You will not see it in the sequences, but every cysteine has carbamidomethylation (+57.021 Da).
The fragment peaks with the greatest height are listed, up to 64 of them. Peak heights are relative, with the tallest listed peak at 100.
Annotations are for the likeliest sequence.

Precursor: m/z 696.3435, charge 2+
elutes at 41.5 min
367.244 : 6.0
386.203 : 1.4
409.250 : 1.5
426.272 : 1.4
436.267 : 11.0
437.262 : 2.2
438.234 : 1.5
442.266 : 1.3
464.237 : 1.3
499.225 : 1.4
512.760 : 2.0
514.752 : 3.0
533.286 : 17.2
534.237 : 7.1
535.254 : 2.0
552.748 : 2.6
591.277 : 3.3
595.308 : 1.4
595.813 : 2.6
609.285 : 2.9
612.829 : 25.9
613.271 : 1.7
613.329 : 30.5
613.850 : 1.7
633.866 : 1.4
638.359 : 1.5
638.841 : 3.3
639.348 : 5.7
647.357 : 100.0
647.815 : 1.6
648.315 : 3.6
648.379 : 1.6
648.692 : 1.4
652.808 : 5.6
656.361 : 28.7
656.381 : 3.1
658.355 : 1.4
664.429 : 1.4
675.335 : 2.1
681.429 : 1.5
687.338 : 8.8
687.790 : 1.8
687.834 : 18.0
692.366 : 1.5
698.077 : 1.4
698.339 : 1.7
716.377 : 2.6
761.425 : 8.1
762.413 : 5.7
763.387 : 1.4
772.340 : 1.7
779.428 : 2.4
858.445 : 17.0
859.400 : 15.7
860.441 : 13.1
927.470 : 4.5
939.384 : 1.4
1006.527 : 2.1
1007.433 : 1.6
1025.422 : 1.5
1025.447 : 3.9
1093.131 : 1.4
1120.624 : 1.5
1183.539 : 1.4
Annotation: 367.244 [b3]; 436.267 [b4-H3PO4]; 438.234 [b8-H3PO4²⁺]; 464.237 [y8-H3PO4²⁺]; 533.286 [y4]; 534.237 [b4]; 552.748 [b9²⁺]; 591.277 [y9²⁺]; 609.285 [b10²⁺]; 647.357 [parent-H3PO4²⁺]; 647.815 [y10²⁺]; 648.315 [y5]; 687.338 [parent-H2O²⁺]; 687.834 [parent-NH3²⁺]; 761.425 [b7-H3PO4]; 858.445 [y7]; 859.400 [b7]; 927.470 [y8-H3PO4]; 1006.527 [b9-H3PO4]; 1007.433 [y8-H2O]; 1025.447 [y8]
Possible identities:
  PLRS[+79.9663]PLDNMIR (confidence 99%)
Monoisotopic mass: 1390.6792 Da | Precursor mass error: -4.9 ppm | Share of listed intensity explained: 57% | Cleavages seen: 8 of 10 | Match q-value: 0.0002 | Neutral mass: 1390.672 Da

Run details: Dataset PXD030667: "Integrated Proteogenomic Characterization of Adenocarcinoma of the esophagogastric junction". Sampled organism(s): Homo sapiens. Digestion: trypsin. The peptides were measured on autoflex.